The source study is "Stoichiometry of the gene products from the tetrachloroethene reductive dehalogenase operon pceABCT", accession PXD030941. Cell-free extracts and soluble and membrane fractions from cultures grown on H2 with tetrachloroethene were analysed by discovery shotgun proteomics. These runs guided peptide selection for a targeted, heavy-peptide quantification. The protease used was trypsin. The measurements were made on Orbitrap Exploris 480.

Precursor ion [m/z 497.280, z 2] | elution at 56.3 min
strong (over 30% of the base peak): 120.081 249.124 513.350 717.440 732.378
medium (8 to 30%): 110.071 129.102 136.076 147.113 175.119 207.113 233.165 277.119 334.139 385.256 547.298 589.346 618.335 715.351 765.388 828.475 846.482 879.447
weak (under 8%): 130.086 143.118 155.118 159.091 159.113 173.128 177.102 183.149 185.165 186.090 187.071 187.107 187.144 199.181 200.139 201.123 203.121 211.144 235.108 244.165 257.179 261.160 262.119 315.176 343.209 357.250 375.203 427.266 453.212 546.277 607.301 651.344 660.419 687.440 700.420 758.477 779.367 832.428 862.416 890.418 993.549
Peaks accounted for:
- immonium F, 120.081
- y1-H2O, 129.102
- y1-NH3, 130.086
- y1, 147.113
- PL-CO internal, 183.149
- EG internal, 187.071
- PL internal, 211.144
- a2, 249.124
- y4++, 257.179
- b2, 277.119
- b3, 334.139
- y4, 513.350
- y5, 660.419
- y6-NH3, 700.420
- y6, 717.440
- y7-H2O, 828.475
- y7, 846.482
- precursor, 993.549
Best match: FEGFPLRK
Estimated probability: 0.99
Mods: none; Chemical formula: C48H72N12O11; Theoretical neutral mass: 992.5444 Da; Share of listed intensity explained: 47%; Bond coverage: 5 of 7; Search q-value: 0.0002; Precursor neutral mass: 992.545 Da; Specificity: one end was not made by the enzyme; Residues the ladder does not order: P5-R7